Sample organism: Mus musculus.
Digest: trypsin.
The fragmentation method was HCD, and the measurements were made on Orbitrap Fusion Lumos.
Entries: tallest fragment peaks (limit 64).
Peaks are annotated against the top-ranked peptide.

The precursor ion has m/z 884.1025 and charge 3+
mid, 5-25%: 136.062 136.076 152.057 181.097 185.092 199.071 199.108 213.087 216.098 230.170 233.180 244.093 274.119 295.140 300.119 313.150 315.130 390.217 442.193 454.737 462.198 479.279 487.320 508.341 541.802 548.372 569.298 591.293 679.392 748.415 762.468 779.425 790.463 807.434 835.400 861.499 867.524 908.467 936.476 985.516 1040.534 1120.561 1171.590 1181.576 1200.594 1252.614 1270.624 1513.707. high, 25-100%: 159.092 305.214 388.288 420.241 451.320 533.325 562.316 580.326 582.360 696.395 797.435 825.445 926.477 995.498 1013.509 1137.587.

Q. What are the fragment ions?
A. immonium Y at 136.08; immonium W at 159.09; PS internal at 185.09; DP internal at 213.09; SQ internal at 216.10; QD internal at 244.09; SW internal at 274.12; PSQ-H2O internal at 295.14; DPS internal at 300.12; tag ion at 305.21; PSQ internal at 313.15; AQD internal at 315.13; b(1) at 420.24; PSQE internal at 442.19; y(1) at 451.32; b(2) at 533.33; y(7)(2+) at 569.30; y(2) at 582.36; b(4)-H2O at 779.43; b(4) at 797.44; y(4)-H2O at 807.43; y(4) at 825.45; b(5)-H2O at 908.47; b(5) at 926.48; y(5)-NH3 at 936.48; a(6) at 985.52; b(6)-H2O at 995.50; b(6) at 1013.51; y(6) at 1040.53; y(7)-NH3 at 1120.56; y(7) at 1137.59; b(7)-H2O at 1181.58; y(8) at 1252.61; b(8) at 1270.62; b(10) at 1513.71

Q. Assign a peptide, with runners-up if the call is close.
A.
#1 [+304.2071]-DIYTESWAQDPSQENMK[+304.2071] 0.99

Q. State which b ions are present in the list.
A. b1, b2, b4, b5, b6, b8 and b10.

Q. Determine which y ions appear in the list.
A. y1, y2, y4, y6, y7 and y8.

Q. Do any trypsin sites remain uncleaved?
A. No missed sites.